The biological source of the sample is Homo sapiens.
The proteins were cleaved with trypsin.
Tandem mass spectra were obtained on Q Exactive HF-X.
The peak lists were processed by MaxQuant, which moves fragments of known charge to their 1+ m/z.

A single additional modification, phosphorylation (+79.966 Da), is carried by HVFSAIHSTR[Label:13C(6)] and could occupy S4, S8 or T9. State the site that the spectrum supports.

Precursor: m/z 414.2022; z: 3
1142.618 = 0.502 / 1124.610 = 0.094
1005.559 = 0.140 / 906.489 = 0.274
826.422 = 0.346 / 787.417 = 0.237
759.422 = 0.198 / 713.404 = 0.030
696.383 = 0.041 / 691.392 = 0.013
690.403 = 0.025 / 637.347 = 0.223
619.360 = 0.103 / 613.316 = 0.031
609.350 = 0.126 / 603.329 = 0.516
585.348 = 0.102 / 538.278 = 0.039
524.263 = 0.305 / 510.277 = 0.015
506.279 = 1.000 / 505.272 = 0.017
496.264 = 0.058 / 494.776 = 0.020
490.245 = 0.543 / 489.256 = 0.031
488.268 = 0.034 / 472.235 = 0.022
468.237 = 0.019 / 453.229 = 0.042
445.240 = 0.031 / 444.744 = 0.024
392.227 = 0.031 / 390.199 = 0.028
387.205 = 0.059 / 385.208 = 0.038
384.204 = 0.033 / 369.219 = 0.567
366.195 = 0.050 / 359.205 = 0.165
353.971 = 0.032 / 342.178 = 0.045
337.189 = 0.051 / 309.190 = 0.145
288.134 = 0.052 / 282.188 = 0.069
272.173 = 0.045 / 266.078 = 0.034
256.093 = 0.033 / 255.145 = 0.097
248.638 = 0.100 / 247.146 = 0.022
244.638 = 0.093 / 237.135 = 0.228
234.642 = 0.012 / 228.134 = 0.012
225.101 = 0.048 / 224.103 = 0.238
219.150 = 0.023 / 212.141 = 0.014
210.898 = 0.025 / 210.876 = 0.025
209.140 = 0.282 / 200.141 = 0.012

Ion(s) y3 at 369.219, y4 at 506.279 and y5 at 619.360: match for S4, no match for S8. Looking at y3 at 369.219, y4 at 506.279 and y5 at 619.360, the match is with S4, not with T9. Assigned site S4: HVFS[Phospho]AIHSTR[Label:13C(6)].

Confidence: confident, 99%
Peaks accounted for: 209.140: a2, 219.150: int VF-CO, 237.135: b2, 244.638: y4-H2O²⁺, 247.146: int VF, 282.188: y2, 337.189: y6-NH3²⁺, 366.195: b3-H2O, 369.219: y3, 384.204: b3, 453.229: b4-H3PO4, 488.268: y4-H2O, 489.256: y4-NH3, 506.279: y4, 524.263: b5-H3PO4, 619.360: y5, 637.347: b6-H3PO4, 690.403: y6, 759.422: y7-H3PO4, 906.489: y8-H3PO4, 1005.559: y9-H3PO4